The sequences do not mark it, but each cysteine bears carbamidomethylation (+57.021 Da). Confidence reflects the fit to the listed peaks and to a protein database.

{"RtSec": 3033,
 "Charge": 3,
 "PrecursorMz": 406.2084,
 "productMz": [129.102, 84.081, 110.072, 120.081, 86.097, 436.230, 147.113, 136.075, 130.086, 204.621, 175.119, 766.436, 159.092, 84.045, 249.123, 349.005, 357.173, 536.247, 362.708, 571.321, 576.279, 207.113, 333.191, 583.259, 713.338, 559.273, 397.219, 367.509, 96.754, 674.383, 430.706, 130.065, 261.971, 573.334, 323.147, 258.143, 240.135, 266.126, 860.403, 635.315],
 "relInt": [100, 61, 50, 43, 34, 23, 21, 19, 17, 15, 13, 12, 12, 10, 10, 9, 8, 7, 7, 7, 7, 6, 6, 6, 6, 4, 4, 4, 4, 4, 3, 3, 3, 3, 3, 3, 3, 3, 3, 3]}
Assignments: {"129.102": "y(1)-H2O", "84.081": "K-NH3 immonium", "110.072": "H immonium", "120.081": "F immonium", "147.113": "y(1)", "130.086": "y(1)-NH3", "159.092": "W immonium", "84.045": "E-H2O immonium", "357.173": "y(5)++", "576.279": "y(4)", "333.191": "y(2)", "713.338": "y(5)", "559.273": "y(8)++", "430.706": "y(6)++", "860.403": "y(6)"}
Interpretation: VKEFHDQWK (99%)
Chemical formula: C57H81N15O15
Calculated mass: 1215.6037 Da
Precursor mass error: -0.2 ppm
Cleavages seen: 6 of 8
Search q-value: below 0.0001
From protein: Prolyl 4-hydroxylase alpha subunit domain-containing protein (TRIADDRAFT_64015, B3RZJ9)
Position in protein: 253-261
Measured neutral mass: 1215.603 Da
Order taken from the database: K2-E3, D6-Q7

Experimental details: The sample comes from Trichoplax sp. H2. Recorded for this sample: material: whole animals. Peptides were generated by digestion with trypsin. Instrument: Q Exactive; fragmentation: HCD.